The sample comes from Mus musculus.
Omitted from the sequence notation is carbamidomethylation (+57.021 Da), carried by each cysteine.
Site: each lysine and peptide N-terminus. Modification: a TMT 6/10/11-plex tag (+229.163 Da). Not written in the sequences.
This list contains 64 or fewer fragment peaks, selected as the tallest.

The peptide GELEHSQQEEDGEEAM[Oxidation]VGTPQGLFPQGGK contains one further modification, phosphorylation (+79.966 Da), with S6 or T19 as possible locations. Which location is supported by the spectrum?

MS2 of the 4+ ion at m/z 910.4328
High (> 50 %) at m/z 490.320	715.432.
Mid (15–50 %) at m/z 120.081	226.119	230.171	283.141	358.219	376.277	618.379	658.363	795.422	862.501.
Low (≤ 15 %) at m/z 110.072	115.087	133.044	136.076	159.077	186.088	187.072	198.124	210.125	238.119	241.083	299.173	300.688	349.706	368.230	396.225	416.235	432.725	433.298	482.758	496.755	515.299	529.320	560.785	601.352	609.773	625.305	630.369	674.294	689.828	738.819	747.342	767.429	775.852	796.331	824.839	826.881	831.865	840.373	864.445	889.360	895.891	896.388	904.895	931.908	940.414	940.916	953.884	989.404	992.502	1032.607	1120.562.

Modification site S6, peptide GELEHS[Phospho]QQEEDGEEAM[Oxidation]VGTPQGLFPQGGK. It is S6, and not T19, that fits b10^2+ at 738.819, b11^2+ at 796.331 and b13^2+ at 889.360.

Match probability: 90%
Matched peaks:
110.072 → H immonium
120.081 → F immonium
159.077 → internal GT
186.088 → internal QG
187.072 → internal GE
198.124 → internal PQ-28
226.119 → internal PQ
230.171 → tag ion
283.141 → internal PQG
299.173 → internal QGL
349.706 → y5-17^2+
358.219 → y5^2+
376.277 → y1
396.225 → internal PQGL
416.235 → b2
432.725 → b6-98^2+
433.298 → y2
490.320 → y3
496.755 → b7-98^2+
529.320 → b3
560.785 → b8-98^2+
601.352 → y4-17
609.773 → b8^2+
618.379 → y4
625.305 → b9-98^2+
630.369 → a4
658.363 → b4
674.294 → b9^2+
689.828 → b10-98^2+
715.432 → y5
738.819 → b10^2+
747.342 → b11-98^2+
767.429 → a5
775.852 → b12-98^2+
795.422 → b5
796.331 → b11^2+
824.839 → b12^2+
840.373 → b13-98^2+
862.501 → y6
864.445 → b6-98
889.360 → b13^2+
904.895 → b14-98^2+
940.414 → b15-98^2+
940.916 → b15-98^2+ isotope
953.884 → b14^2+
989.404 → b15^2+
992.502 → b7-98
1032.607 → y8
1120.562 → b8-98